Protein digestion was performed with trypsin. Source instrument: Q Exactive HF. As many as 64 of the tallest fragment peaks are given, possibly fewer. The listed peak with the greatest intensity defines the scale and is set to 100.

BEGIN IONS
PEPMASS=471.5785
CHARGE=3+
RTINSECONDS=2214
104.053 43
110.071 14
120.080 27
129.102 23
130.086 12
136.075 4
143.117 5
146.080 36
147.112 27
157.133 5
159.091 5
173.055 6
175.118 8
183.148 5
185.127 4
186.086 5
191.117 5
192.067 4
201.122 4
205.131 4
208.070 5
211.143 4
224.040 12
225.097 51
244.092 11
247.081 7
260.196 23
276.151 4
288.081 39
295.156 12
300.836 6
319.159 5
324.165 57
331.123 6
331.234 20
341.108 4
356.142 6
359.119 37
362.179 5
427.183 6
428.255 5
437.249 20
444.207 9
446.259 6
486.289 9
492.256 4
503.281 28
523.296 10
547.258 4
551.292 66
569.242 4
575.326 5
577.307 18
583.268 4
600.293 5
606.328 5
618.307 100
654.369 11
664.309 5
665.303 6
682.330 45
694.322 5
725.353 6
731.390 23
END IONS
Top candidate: SHVINMLDGDALK (99%)
PTMs: none; Molecular formula: C60H101N17O20S; Theoretical neutral mass: 1411.7129 Da; Bonds covered: 11 of 12; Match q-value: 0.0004; Precursor neutral mass: 1411.714 Da; Order not shown by the fragments: S1-H2
Matched peaks: 104.053 = imm(M); 110.071 = imm(H); 129.102 = y1-H2O+; 130.086 = y1-NH3+; 147.112 = y1+; 157.133 = int(AL-CO); 173.055 = int(DG); 185.127 = int(AL); 225.097 = b2+; 244.092 = int(GDA); 260.196 = y2+; 276.151 = b5++; 288.081 = int(DGD); 324.165 = b3+; 331.234 = y3+; 359.119 = int(DGDA); 437.249 = b4+; 446.259 = y4+; 503.281 = y5+; 523.296 = a5+; 551.292 = b5+; 600.293 = y6-H2O+; 618.307 = y6+; 665.303 = b6-NH3+; 682.330 = b6+; 731.390 = y7+